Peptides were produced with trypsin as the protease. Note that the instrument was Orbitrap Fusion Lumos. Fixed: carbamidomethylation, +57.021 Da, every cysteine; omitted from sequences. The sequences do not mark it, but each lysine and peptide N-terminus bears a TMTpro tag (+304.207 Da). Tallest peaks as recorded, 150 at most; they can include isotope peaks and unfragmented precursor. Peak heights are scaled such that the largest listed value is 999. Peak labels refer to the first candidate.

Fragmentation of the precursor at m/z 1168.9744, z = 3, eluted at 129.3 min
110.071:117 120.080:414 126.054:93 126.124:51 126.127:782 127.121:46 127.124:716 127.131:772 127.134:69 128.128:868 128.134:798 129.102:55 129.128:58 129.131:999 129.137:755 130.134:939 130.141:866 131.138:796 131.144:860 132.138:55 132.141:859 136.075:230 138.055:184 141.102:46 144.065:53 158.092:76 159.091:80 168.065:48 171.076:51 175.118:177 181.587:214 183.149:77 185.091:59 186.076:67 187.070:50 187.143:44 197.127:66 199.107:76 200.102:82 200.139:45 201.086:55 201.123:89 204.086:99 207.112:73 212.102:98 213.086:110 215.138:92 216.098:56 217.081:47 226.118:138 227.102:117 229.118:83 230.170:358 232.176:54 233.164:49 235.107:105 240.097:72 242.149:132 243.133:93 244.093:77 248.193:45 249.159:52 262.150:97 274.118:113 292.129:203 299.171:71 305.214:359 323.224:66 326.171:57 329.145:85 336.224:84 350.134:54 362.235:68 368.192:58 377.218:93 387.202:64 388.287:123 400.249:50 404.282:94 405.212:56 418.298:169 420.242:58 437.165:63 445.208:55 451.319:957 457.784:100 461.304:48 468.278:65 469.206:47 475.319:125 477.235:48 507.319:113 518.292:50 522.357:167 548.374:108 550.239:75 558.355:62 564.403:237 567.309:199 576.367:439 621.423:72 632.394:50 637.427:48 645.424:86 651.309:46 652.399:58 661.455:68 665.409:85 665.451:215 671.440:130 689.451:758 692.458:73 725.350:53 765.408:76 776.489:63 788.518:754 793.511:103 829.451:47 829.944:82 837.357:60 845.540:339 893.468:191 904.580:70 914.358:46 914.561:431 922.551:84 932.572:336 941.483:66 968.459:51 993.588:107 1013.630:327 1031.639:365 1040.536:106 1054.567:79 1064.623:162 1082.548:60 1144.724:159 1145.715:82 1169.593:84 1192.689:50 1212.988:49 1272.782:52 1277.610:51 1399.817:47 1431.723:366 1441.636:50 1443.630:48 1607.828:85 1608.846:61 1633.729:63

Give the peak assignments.
451.32 is y1, 564.40 is y2, 665.45 is y3, 793.51 is y4, 922.55 is y5, 993.59 is y6, 1064.62 is y7, 1192.69 is y8, 362.24 is b1, 475.32 is b2, 576.37 is b3, 689.45 is b4, 788.52 is b5, 845.54 is b6, 932.57 is b7, 1031.64 is b8, 1144.72 is b9, 1272.78 is b10, 776.49 is y4-NH3, 558.36 is b3-H2O, 671.44 is b4-H2O, 914.56 is b7-H2O, 1013.63 is b8-H2O, 1399.82 is b12-NH3, 548.37 is a3, 661.46 is a4, 904.58 is a7, 187.07 is int GE, 187.14 is int LT-CO, 197.13 is int LT-H2O, 200.10 is int AQ, 201.09 is int EA, 207.11 is int SF-CO, 215.14 is int LT, 217.08 is int ES, 235.11 is int SF, 242.15 is int IQ, 243.13 is int LE, 274.12 is int GSF-H2O, 292.13 is int GSF, 299.17 is int IQG, 329.15 is int EAQ, 350.13 is int YGE, 405.21 is int GSFL, 437.17 is int ESYG, 477.24 is int SFLE, 120.08 is imm F, 136.08 is imm Y, 305.21 is tag ion, 126.12 is reporter, 126.13 is reporter, 127.12 is reporter, 127.12 is reporter, 127.13 is reporter, 127.13 is reporter, 128.13 is reporter, 128.13 is reporter, 129.13 is reporter, 129.13 is reporter, 129.14 is reporter, 130.13 is reporter, 130.14 is reporter, 131.14 is reporter, 131.14 is reporter, 132.14 is reporter, 132.14 is reporter

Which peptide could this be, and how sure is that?
#1 GLTIVGSVIQGSFLESYGEAQAAEQTIK | confident, 99%

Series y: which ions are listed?
y1, y2, y3, y4, y5, y6, y7 and y8.

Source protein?
Solute carrier family 12 member 4 (Slc12a4, Q9JIS8), residues 723 to 750.